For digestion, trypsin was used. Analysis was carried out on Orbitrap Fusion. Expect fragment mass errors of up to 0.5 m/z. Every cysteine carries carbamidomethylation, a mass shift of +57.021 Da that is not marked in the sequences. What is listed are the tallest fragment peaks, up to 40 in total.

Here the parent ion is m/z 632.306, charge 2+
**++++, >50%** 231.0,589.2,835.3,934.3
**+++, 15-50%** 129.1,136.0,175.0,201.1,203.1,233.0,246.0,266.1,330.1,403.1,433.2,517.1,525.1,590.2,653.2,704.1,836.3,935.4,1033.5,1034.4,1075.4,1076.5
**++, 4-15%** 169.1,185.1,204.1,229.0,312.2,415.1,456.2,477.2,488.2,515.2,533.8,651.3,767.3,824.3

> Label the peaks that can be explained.
y1+ +R at 175.0 | y3+ +LD at 403.1 | y4+ +W at 589.2 | y5+ +D at 704.1 | y6+ +M at 835.3 | y7+ +V at 934.3 | y8+ +V at 1033.5 | y8++ at 517.1 | b2+ +TE at 231.0 | b3+ +V at 330.1 | b3-H2O+ at 312.2 | a2+ at 203.1 | y4+ M+1 at 590.2 | y6+ M+1 at 836.3 | y7+ M+1 at 935.4 | y8+ M+1 at 1034.4

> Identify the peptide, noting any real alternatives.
{"TEVVMDWLDR": 0.99}